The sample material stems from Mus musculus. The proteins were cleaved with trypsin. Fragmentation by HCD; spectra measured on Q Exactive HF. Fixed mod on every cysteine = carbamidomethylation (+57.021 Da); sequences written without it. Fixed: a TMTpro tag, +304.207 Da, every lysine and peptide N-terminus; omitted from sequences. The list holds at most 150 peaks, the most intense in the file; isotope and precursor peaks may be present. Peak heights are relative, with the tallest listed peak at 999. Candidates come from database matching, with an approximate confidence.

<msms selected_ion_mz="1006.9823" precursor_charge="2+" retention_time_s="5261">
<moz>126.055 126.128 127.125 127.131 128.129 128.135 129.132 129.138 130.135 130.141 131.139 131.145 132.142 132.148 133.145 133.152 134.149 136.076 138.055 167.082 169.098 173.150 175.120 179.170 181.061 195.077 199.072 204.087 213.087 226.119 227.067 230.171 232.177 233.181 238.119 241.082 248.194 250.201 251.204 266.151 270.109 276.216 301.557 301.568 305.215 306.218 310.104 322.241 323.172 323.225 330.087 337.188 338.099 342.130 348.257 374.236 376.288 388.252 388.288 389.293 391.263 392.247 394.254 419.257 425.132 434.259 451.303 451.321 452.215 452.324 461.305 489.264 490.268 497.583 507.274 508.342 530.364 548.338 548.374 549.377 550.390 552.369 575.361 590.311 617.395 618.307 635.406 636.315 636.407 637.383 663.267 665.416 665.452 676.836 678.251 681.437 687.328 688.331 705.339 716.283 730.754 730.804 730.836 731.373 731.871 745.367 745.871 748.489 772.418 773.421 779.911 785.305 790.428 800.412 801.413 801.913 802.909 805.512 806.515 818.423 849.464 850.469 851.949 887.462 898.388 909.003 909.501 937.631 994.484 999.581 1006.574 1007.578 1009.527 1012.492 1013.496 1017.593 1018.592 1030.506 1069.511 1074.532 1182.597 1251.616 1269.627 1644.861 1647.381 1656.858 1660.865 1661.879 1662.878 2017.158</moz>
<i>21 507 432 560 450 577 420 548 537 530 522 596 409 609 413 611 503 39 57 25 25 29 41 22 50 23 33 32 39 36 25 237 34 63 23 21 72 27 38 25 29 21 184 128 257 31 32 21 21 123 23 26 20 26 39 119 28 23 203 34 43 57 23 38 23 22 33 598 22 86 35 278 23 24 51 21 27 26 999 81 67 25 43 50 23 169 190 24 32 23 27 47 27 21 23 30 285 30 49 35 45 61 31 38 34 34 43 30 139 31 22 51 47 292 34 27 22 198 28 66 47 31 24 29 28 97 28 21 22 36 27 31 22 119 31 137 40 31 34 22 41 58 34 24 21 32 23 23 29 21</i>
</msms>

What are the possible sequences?
S[+79.9663]DES[+79.9663]LPDGLSPK
Estimated confidence: 99%
Other possibilities: none in contention

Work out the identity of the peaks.
reporter 126.128, reporter 127.125, reporter 127.131, reporter 128.129, reporter 128.135, reporter 129.132, reporter 129.138, reporter 130.135, reporter 130.141, reporter 131.139, reporter 131.145, reporter 132.142, reporter 132.148, reporter 133.145, reporter 133.152, reporter 134.149, PDG internal 270.109, tag ion 305.215, tag ion isotope 306.218, y1 451.321, y1 isotope 452.324, b2-H3PO4 489.264, b2-H3PO4 isotope 490.268, y2-H2O 530.364, y2 548.374, y2 isotope 549.377, y3-H2O 617.395, b3-H3PO4 618.307, y3 635.406, y3 isotope 636.407, b3 716.283, y4 748.489, b4-H3PO4 785.305, y5 805.512, y5 isotope 806.515, b5-H3PO4 898.388, y7-H2O 999.581, y7 1017.593, y7 isotope 1018.592

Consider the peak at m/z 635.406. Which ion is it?
The peak at m/z 635.406 belongs to y3, i.e. the last 3 residues (SPK), charge 1+.

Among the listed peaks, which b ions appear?
b3.